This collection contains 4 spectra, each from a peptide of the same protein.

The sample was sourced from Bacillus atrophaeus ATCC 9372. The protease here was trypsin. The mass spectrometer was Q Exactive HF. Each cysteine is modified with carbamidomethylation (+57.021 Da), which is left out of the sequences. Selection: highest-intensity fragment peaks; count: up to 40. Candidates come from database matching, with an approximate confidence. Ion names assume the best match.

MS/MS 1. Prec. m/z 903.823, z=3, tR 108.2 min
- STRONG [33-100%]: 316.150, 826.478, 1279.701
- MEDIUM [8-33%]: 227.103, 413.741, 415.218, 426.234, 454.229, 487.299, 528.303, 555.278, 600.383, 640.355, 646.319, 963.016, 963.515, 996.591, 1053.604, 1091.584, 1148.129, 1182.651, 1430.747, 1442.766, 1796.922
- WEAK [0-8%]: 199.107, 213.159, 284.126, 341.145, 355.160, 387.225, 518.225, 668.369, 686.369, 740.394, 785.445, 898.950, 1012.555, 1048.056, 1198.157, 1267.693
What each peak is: 199.107 = int(PE-CO); 213.159 = int(IV); 227.103 = int(PE); 284.126 = int(PEG); 316.150 = b3; 341.145 = int(PEGG); 355.160 = int(PEQ); 387.225 = a4; 413.741 = y8 2+; 415.218 = b4; 454.229 = int(PEGGL); 487.299 = y5; 518.225 = int(PEQY); 528.303 = b5; 600.383 = y6; 640.355 = y13 2+; 668.369 = b7-H2O; 686.369 = b7; 785.445 = b8; 826.478 = y8; 898.950 = y17 2+; 963.016 = y18 2+; 963.515 = y18 2+ M+1; 996.591 = y10; 1012.555 = y19 2+; 1048.056 = y20 2+; 1053.604 = y11; 1091.584 = y21 2+; 1148.129 = y22 2+; 1182.651 = y12; 1267.693 = b12; 1279.701 = y13; 1430.747 = b13; 1442.766 = y14; 1796.922 = y17
Shortlist: {"SDIVISAVKPEQYPEGGLPEIALAGR": "99%"}

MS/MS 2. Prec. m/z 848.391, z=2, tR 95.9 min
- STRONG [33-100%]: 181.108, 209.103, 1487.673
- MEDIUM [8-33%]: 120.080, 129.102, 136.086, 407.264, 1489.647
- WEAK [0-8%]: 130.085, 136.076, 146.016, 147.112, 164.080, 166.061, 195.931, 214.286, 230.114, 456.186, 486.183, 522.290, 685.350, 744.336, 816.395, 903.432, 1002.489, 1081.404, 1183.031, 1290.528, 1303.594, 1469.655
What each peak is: 120.080 = immonium F; 129.102 = y1-H2O; 130.085 = y1-NH3; 136.076 = immonium Y; 147.112 = y1; 181.108 = a2; 209.103 = b2; 407.264 = y3; 486.183 = int(PSADD); 522.290 = y4; 685.350 = y5; 744.336 = y13 2+; 816.395 = y6; 903.432 = y7; 1002.489 = y8; 1303.594 = y11; 1469.655 = y13-H2O; 1487.673 = y13
Shortlist: {"HAPSADDVSMYDFLK": "99%"}

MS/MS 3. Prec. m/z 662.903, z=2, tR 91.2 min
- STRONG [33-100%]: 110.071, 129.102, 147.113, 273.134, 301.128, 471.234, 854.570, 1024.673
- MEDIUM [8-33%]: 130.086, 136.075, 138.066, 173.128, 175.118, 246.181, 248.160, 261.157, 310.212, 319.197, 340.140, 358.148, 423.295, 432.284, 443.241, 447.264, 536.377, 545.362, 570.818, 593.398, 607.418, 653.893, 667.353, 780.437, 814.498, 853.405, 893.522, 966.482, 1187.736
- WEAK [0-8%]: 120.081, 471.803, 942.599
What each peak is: 110.071 = immonium H; 129.102 = y1-H2O; 130.086 = y1-NH3; 136.075 = immonium Y; 147.113 = y1; 248.160 = y2; 273.134 = a2; 301.128 = b2; 310.212 = int(IPV); 319.197 = y3; 340.140 = b3-H2O; 358.148 = b3; 423.295 = int(IPVI); 432.284 = y4; 443.241 = a4; 447.264 = b8 2+; 471.234 = b4; 536.377 = int(PVIII); 545.362 = y5; 607.418 = int(PVIIIA); 653.893 = p-H2O 2+; 667.353 = b6; 780.437 = b7; 854.570 = y8; 893.522 = b8; 1024.673 = y10; 1187.736 = y11
Shortlist: {"HYGIPVIIIATK": "99%"}

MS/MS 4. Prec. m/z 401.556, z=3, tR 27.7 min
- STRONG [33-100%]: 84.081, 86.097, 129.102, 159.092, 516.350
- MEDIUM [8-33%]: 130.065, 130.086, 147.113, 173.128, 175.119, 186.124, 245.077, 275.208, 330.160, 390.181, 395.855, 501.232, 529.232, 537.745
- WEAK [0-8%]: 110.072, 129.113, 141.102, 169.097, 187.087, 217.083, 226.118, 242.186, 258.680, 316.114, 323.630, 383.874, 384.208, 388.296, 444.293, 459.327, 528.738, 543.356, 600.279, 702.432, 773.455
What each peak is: 84.081 = immonium K-NH3; 86.097 = immonium L/I; 129.102 = y1-H2O; 130.086 = y1-NH3; 147.113 = y1; 159.092 = immonium W; 169.097 = b2-NH3; 186.124 = b2; 258.680 = y5 2+; 275.208 = y2; 316.114 = int(DEA); 388.296 = y3; 459.327 = y4; 501.232 = b5; 516.350 = y5; 702.432 = y6; 773.455 = y7
Shortlist: {"GKDEAWGAIKK": "99%"}

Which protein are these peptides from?
Probable GTP-binding protein EngB (engB, A0ABM5LZG4).

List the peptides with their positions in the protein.
SDIVISAVKPEQYPEGGLPEIALAGR (6-31), HAPSADDVSMYDFLK (117-131), HYGIPVIIIATK (132-143), GKDEAWGAIKK (181-191).

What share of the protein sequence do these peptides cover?
Residues covered: 64; residues in the protein: 195; coverage: 33%.